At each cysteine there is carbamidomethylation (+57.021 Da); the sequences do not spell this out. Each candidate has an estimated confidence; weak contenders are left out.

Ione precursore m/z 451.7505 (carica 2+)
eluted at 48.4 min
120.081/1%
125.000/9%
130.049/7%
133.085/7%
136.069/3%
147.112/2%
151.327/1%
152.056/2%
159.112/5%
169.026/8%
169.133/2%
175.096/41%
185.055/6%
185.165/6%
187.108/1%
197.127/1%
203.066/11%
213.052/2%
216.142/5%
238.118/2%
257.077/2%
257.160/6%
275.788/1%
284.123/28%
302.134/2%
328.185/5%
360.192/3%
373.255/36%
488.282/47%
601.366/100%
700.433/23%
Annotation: 147.112 (y1 +K), 601.366 (y5), 700.433 (y6 +V), 203.066 (b2 +SD), 302.134 (b3 +V), 185.055 (b2-H2O), 284.123 (b3-H2O)
ID: SDVQNLVK, moderate
Measured neutral mass: 901.486 Da

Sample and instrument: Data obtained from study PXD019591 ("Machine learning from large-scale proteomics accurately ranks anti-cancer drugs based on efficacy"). The material is from Homo sapiens. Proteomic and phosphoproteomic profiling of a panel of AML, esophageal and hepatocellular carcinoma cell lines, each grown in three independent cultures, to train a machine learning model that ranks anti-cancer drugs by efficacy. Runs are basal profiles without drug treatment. The sample: material: cancer cell line. Digested with trypsin. Acquisition was done on Q Exactive Plus.